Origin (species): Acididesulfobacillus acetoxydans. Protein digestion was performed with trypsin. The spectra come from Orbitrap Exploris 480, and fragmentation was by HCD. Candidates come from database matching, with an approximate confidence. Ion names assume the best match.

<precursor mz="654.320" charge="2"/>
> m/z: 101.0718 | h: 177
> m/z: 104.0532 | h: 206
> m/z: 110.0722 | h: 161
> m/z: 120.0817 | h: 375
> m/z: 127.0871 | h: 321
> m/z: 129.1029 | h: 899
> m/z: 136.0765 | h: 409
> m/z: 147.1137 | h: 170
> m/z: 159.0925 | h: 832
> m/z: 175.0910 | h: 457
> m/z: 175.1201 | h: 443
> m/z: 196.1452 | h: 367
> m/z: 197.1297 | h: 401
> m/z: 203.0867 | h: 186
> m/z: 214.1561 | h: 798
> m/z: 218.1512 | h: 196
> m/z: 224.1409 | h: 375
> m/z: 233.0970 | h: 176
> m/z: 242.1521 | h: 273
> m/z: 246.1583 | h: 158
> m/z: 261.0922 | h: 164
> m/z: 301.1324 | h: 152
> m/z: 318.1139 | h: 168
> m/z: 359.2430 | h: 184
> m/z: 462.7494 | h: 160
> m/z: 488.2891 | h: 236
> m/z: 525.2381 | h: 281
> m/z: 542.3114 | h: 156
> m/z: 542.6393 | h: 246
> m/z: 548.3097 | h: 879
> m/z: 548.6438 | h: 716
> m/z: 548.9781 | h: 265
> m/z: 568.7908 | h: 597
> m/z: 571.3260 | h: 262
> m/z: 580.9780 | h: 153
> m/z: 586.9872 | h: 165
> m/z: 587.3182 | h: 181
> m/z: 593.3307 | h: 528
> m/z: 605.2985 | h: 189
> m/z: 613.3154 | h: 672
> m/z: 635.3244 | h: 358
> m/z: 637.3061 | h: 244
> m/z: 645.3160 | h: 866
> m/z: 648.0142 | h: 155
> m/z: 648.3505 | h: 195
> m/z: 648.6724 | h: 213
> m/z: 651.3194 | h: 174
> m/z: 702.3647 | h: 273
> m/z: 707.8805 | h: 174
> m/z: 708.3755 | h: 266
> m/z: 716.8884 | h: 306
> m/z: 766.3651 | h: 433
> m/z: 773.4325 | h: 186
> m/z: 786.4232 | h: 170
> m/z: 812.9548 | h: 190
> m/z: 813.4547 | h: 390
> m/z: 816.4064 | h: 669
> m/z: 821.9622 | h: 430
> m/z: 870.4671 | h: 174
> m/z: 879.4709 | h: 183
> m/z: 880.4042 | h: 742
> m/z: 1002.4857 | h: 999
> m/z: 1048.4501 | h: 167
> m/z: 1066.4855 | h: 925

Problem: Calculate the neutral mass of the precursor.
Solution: The expression (m/z − 1.00728) × 2 evaluates to 1306.625 Da.

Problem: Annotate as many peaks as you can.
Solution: 175.1201 = y1+, 246.1583 = y2+, 359.2430 = y3+, 488.2891 = y4+, 635.3244 = y5+, 766.3651 = y6+, 880.4042 = y7+, 1066.4855 = y8+, 242.1521 = b2+, 571.3260 = y5-CH4SO+, 702.3647 = y6-CH4SO+, 816.4064 = y7-CH4SO+, 1002.4857 = y8-CH4SO+, 525.2381 = y8-NH3++, 224.1409 = b2-H2O+, 101.0718 = a1+, 214.1561 = a2+, 645.3160 = precursor-H2O++, 104.0532 = M immonium, 159.0925 = W immonium

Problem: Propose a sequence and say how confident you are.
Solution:
* QLWNMM(ox)ELAR | 98%

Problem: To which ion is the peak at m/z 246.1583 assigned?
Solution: The peak at m/z 246.1583 is the ion y2+, which here means the last 2 residues (AR), charge 1+.

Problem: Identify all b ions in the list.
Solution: b2.

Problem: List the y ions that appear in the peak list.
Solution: y1, y2, y3, y4, y5, y6, y7 and y8.

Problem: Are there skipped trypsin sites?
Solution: There are none.